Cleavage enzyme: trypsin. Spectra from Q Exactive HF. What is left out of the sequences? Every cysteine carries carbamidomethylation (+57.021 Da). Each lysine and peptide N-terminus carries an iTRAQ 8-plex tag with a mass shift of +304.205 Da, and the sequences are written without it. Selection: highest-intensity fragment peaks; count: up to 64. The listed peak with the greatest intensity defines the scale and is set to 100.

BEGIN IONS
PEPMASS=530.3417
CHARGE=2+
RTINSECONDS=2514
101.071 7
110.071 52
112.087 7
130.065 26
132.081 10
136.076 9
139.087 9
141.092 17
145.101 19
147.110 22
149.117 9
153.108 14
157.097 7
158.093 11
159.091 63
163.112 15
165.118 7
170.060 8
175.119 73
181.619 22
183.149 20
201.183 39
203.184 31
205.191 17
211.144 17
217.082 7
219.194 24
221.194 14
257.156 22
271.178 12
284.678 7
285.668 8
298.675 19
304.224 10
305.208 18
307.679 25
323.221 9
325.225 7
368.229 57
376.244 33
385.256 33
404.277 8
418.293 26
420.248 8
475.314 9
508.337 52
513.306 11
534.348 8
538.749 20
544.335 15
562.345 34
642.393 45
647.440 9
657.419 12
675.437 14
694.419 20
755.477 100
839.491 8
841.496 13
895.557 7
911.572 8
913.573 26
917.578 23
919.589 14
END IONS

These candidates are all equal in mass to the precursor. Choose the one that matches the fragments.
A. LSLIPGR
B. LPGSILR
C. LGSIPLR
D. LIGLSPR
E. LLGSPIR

It is C, LGSIPLR. Matching b and y ions: 3 for A, 3 for B, 7 for C, 3 for D and 5 for E.

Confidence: 90%
Fragment annotation: y1 (175.119); y3-NH3 (368.229); y6 (642.393); b3 (562.345); y3 (385.256); b1 (418.293); b3-H2O (544.335); b4 (675.437); b4-H2O (657.419); y2-NH3 (271.178); y1-NH3 (158.093); b2 (475.314); a4 (647.440); a3 (534.348); y5-NH3²⁺ (284.678); imm. R-NH3 (112.087)